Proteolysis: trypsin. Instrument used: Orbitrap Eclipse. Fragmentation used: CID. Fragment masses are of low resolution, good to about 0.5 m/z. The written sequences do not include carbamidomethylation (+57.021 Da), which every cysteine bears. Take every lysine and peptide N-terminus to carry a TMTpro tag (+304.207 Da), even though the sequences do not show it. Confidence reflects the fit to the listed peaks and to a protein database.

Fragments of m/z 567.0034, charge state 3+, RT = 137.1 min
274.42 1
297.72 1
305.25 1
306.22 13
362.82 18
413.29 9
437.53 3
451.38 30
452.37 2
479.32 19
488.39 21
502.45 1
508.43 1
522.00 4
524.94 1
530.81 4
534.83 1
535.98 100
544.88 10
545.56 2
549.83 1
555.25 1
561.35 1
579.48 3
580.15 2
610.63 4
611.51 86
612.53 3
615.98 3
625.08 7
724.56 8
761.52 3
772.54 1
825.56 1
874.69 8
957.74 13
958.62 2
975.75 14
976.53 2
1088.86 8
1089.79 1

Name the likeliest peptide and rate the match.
{"ILDDLTLCK": "near certain"}

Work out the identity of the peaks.
b(7)-H2O 2+ at 535.98; y(2) at 611.51; y(1) at 451.38; b(6) 2+ at 488.39; b(6)-H2O 2+ at 479.32; y(3) 2+ at 362.82; b(6) at 975.75; y(2) 2+ at 306.22; b(6)-H2O at 957.74; b(7) 2+ at 544.88; y(4) 2+ at 413.29; y(3) at 724.56; b(5) at 874.69; b(7) at 1088.86; b(8) 2+ at 625.08; b(4) at 761.52; b(8)-H2O 2+ at 615.98; y(2) iso1 at 612.53; y(1) iso1 at 452.37; b(6)-H2O iso1 at 958.62; b(7) iso1 at 1089.79

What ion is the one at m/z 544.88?
mz=544.88; ion=b(7) 2+; description=the first 7 residues (ILDDLTL), charge 2+

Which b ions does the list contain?
b4, b5, b6, b7 and b8.

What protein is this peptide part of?
Keratin, type I cuticular Ha2 (KRT32, Q14532), residues 205 to 213 (not unique: other genes encoding it, 1).